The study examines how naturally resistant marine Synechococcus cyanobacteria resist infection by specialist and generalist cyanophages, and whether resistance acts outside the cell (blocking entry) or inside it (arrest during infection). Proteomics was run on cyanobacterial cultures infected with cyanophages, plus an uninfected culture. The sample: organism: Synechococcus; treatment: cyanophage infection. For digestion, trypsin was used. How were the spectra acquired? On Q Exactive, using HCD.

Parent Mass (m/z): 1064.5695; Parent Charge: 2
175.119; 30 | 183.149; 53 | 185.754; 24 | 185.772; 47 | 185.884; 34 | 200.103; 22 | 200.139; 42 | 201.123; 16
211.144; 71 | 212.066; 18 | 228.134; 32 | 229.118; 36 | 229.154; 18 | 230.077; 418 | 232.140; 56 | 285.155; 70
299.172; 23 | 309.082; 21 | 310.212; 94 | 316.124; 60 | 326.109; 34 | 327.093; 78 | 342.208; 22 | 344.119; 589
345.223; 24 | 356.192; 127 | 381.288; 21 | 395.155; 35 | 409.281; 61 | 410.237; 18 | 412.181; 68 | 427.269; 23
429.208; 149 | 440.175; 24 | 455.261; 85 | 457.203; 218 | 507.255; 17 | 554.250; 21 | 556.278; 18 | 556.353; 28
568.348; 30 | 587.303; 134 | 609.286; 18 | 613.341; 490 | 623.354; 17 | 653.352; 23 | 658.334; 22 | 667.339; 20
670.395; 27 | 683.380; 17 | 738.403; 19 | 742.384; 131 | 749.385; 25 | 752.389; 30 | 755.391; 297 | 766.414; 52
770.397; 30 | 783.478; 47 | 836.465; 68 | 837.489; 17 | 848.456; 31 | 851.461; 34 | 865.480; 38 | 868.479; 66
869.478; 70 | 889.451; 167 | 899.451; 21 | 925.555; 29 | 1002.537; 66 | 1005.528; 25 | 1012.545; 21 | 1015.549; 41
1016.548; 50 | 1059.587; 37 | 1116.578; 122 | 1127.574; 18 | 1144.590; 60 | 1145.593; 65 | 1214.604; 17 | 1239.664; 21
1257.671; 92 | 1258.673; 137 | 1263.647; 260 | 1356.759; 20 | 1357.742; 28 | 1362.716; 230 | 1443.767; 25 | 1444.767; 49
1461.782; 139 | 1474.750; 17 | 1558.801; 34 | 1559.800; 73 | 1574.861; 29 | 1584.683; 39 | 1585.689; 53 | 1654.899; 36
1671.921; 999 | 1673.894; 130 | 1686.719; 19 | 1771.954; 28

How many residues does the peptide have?
A total of 19 residues.

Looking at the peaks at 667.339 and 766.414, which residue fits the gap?
Observed 99.075, residue mass 99.068, matched to valine (V).

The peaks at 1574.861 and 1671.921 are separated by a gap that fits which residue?
The interval measures 97.060 and matches proline (P), residue mass 97.053.

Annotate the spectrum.
175.119 -> y1, 183.149 -> int IP-CO, 200.139 -> int NI-CO, 211.144 -> int IP, 212.066 -> b2-H2O, 228.134 -> int NI, 230.077 -> b2, 232.140 -> y2, 285.155 -> int GNI, 310.212 -> int PIV, 316.124 -> a3, 326.109 -> b3-H2O, 327.093 -> b3-NH3, 344.119 -> b3, 345.223 -> y3, 409.281 -> int PIVV, 429.208 -> a4, 440.175 -> b4-NH3, 457.203 -> b4, 554.250 -> b5, 613.341 -> y6, 667.339 -> b6, 670.395 -> int PIVVFN, 742.384 -> y7, 749.385 -> b7-NH3, 766.414 -> b7, 836.465 -> y15++, 848.456 -> b8-NH3, 865.480 -> b8, 889.451 -> y8, 1002.537 -> y9, 1012.545 -> b9, 1116.578 -> y10, 1239.664 -> b11, 1263.647 -> y11, 1362.716 -> y12, 1443.767 -> y13-H2O, 1444.767 -> y13-NH3, 1461.782 -> y13, 1574.861 -> y14, 1654.899 -> y15-NH3, 1671.921 -> y15

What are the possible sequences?
DNNIPIVVFNLFEPGNIGR
Assignment confidence: high
Close rivals: nothing close